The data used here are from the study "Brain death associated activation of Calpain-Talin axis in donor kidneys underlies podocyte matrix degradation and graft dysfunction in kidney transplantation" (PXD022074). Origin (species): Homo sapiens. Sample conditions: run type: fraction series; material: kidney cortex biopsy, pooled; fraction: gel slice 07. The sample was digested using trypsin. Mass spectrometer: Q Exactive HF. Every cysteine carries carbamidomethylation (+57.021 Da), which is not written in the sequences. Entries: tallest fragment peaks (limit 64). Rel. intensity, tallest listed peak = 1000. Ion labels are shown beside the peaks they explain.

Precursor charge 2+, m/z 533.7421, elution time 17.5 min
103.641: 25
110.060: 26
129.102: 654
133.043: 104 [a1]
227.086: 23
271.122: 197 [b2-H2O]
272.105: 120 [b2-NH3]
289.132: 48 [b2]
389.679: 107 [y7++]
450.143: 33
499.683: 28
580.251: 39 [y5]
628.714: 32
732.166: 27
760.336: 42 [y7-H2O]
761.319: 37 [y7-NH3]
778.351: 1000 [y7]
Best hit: CKPTCSGTR
Confidence: very likely
PTMs: only the fixed ones
Elemental formula: C40H71N15O15S2
Precursor mass error: +0.1 ppm
Explained intensity: 67%
Cleavages seen: 2 of 8
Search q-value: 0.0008
Taxon: Homo sapiens
Observed mass: 1065.470 Da